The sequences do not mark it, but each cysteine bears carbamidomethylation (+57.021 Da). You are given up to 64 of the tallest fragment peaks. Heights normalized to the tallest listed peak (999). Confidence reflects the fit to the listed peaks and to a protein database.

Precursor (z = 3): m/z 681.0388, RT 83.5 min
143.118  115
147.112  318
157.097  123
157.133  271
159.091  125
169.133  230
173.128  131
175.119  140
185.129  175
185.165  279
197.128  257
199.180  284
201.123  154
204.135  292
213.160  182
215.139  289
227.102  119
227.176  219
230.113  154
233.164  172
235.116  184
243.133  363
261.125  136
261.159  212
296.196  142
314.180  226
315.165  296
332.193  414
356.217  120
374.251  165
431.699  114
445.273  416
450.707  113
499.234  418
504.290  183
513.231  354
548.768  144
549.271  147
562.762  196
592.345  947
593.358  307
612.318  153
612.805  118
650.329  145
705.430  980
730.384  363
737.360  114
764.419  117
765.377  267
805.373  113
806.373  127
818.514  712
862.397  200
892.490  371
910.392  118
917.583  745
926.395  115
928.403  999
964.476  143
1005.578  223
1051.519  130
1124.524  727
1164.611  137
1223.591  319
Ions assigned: y(1) = 147.112, y(2) = 204.135, y(3) = 332.193, y(4) = 445.273, y(5) = 592.345, y(6) = 705.430, y(7) = 818.514, y(8) = 917.583, b(8) = 928.403, b(9)++ = 513.231, b(10) = 1124.524, b(10)++ = 562.762, b(11) = 1223.591, y(3)-H2O = 314.180, y(3)-NH3 = 315.165, b(8)-H2O = 910.392, int. GV = 157.097, int. PV-CO = 169.133, int. VL-CO = 185.165, int. PV = 197.128, int. LL-CO = 199.180, int. VL = 213.160, int. LL = 227.176, int. LF-CO = 233.164, int. YP = 261.125, int. LF = 261.159, int. PVV = 296.196
Peptide candidates:
#1 YGVSKDDYPVVLLFIQGK: 99%
Modifications: none | Molecular formula: C97H149N21O27 | Calculated mass: 2040.0932 Da | Bonds covered: 10 of 17 | Taxon: Nasonia vitripennis | Precursor neutral mass: 2040.095 Da | Order taken from the database: Y1-Y8

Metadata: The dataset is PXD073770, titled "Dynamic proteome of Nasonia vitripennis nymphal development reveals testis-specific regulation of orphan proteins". Sampled organism(s): Nasonia vitripennis. Proteins were digested with trypsin. The mass spectrometer used for acquisition was Q Exactive HF.